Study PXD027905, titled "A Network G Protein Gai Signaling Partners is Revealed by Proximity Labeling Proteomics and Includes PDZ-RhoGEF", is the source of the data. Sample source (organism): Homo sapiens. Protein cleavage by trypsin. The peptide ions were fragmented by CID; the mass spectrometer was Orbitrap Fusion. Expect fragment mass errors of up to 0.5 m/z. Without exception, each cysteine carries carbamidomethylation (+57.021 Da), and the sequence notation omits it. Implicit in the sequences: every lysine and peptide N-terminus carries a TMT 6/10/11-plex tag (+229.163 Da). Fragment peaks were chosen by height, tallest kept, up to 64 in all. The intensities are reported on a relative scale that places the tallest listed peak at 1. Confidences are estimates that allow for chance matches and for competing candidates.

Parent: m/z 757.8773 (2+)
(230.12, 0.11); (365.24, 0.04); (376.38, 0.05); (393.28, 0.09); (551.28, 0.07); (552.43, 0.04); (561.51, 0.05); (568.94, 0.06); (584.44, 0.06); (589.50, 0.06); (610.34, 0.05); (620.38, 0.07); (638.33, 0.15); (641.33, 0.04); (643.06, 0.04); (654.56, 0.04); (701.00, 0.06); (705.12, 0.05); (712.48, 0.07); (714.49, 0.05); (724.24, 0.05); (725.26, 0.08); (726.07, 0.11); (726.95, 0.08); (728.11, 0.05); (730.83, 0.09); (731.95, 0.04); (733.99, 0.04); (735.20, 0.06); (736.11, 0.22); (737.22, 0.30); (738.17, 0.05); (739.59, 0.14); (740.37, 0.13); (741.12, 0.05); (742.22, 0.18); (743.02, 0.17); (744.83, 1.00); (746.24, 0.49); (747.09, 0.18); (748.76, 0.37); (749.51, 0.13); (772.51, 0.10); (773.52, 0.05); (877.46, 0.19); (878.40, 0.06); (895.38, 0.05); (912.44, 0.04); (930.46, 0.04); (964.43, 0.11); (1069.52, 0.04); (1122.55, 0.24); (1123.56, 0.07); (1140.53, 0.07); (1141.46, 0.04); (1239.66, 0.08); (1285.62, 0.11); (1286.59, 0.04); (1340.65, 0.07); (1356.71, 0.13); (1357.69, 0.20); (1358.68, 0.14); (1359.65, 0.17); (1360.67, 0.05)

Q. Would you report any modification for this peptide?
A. Negative.

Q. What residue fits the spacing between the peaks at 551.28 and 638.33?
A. Difference 87.05, in line with serine (S) (residue mass 87.03).

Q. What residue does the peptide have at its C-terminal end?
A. R (arginine).

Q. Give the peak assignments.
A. 877.46 is y8, 964.43 is y9, 1122.55 is y11, 393.28 is b1, 551.28 is b3, 638.33 is b4, 895.38 is b6, 1069.52 is b8, 1140.53 is b9, 1239.66 is b10, 1340.65 is b11, 365.24 is a1, 610.34 is a4, 748.76 is precursor-H2O^2, 878.40 is y8 13C, 1141.46 is b9 13C

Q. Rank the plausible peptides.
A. YGTSPCSSAVTR - very high, 99%

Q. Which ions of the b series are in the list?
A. b1, b3, b4, b6, b8, b9, b10 and b11.

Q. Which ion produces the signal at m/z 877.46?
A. The peak at m/z 877.46 is y8: the last 8 residues (PCSSAVTR), charge 1+.